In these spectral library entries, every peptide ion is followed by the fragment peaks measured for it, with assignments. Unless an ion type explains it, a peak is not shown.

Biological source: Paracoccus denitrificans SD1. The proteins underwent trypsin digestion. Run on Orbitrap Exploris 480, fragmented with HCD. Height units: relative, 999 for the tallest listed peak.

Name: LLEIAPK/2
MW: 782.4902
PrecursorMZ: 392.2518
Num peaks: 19
70.066 51 immonium P
84.081 19 immonium K-17
86.097 999 immonium L/I
129.102 31 y1-18
147.113 42 y1
169.097 13 int AP
199.180 460 a2
215.139 21 int LE-28
226.155 45 y2-18
227.175 114 b2
243.134 50 int LE
244.165 421 y2
314.172 11 int EIA
315.203 119 y3
356.219 35 b3
428.287 55 y4
539.318 52 y5-18
557.329 262 y5
670.413 139 y6
Certainty: 99%

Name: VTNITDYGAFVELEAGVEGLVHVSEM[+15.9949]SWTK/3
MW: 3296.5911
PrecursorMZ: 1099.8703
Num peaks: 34
228.134 171 int NI
297.155 779 b3-18
315.166 999 b3
329.182 246 int TNI
400.255 532 a4
428.250 338 b4
529.299 145 b5
644.325 133 b6
807.385 137 b7
884.383 445 y7
983.447 174 y8
994.486 141 y18(2+)
1059.019 268 y19(2+)
1108.552 274 y20(2+)
1120.509 503 y9
1182.086 278 y21(2+)
1214.119 129 y23-64(2+)
1217.604 172 y22(2+)
1219.574 226 y10
1246.121 474 y23(2+)
1327.657 260 y24(2+)
1328.148 463 y24(2+) isotope
1385.154 238 y25(2+)
1385.661 522 y25(2+) isotope
1389.682 344 y12
1403.687 139 y26-64(2+)
1435.681 544 y26(2+)
1518.725 340 y13
1674.815 422 y15
1745.857 296 y16
1746.855 349 y16 isotope
1874.895 225 y17
1987.984 180 y18
2117.018 174 y19
Certainty: 99%